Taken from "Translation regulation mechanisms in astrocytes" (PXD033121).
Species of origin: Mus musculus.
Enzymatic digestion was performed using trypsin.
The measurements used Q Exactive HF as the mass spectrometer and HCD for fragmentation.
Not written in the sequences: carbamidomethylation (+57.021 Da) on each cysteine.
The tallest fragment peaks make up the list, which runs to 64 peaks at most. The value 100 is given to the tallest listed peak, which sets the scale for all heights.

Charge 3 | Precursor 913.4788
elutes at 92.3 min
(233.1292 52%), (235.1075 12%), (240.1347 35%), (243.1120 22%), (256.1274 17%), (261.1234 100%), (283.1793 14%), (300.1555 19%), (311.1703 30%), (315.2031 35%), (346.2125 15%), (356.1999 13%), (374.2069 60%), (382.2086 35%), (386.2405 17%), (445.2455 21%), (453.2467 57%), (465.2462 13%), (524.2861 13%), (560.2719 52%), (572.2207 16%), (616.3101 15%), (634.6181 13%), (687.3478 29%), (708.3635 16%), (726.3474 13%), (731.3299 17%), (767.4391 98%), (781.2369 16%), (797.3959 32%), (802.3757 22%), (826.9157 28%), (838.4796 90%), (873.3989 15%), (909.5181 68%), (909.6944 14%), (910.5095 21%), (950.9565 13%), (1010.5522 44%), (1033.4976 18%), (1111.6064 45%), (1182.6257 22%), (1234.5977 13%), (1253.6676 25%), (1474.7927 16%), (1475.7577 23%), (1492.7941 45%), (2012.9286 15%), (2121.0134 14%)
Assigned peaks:
- 315.2031: y3
- 386.2405: y4
- 767.4391: y9
- 838.4796: y10
- 909.5181: y11
- 1010.5522: y12
- 1111.6064: y13
- 1182.6257: y14
- 1253.6676: y15
- 1492.7941: y18
- 261.1234: b2
- 374.2069: b3
- 445.2455: b4
- 560.2719: b5
- 1033.4976: b10
- 1474.7927: y18-H2O
- 1475.7577: y18-NH3
- 243.1120: b2-H2O
- 356.1999: b3-H2O
- 726.3474: b7-H2O
- 797.3959: b8-H2O
- 233.1292: a2
- 346.2125: a3
- 240.1347: int(AAP)
- 256.1274: int(PSA)
- 300.1555: int(LAD)
- 311.1703: int(AAAP)
- 382.2086: int(PAAAA)
- 453.2467: int(PAAAAA)
ID: [Acetyl]-AFLADPSAFAAAAPAAAATTAAPAAAAAPAK
Conf.: 90%
PTMs: acetylation on the N-terminus; Calculated mass: 2737.4075 Da; Precursor error: +2.6 ppm; Intensity explained: 77%; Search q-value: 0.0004; From protein: Large ribosomal subunit protein uL10 (Rplp0, P14869); Protein positions: 267-297; Order not fixed by the main ion series: A1-F2, P6-A10, P14-A16, P23-A27, P29-K31